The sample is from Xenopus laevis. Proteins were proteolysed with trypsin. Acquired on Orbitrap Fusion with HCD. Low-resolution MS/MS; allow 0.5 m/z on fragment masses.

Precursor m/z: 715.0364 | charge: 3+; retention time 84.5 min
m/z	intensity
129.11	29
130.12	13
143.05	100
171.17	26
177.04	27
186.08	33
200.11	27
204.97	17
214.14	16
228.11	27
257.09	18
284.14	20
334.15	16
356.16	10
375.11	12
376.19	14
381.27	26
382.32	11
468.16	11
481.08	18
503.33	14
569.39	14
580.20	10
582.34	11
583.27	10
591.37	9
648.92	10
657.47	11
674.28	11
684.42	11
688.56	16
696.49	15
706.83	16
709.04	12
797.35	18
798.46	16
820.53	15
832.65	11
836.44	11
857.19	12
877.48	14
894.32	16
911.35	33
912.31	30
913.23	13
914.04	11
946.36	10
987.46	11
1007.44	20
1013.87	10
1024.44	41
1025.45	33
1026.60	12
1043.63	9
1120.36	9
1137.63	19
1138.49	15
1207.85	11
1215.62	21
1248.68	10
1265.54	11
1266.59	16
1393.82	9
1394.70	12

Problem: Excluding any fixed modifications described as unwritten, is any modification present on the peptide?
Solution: No modifications to list.

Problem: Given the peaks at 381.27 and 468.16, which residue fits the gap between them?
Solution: Peak-to-peak difference 86.89; matches serine (S), residue mass 87.03.

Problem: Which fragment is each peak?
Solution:
129.11 y1-H2O
143.05 a2
171.17 b2
200.11 a3
228.11 b3
284.14 y2
375.11 b4
381.27 y3
468.16 y4
569.39 y10++
582.34 y5
674.28 b12++
797.35 y7
820.53 y14++
894.32 y8-NH3
911.35 y8
987.46 y17++
1024.44 y9
1025.45 y9 M+1
1043.63 y18++
1137.63 y10
1138.49 y10 M+1
1265.54 y11
1393.82 y12

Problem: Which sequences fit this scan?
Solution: GIGFEFVQQIINSQNSPHK [99%]

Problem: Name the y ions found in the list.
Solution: y2, y3, y4, y5, y7, y8, y9, y10, y11, y12, y14, y17 and y18.

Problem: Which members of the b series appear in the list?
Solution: b2, b3, b4 and b12.

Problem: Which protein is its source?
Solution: MGC131374 protein (MGC147117.S, Q3KPR2), residues 17 to 35.

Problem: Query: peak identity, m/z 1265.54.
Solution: The ion y11 gives the peak at m/z 1265.54; it corresponds to the last 11 residues (QIINSQNSPHK), charge 1+.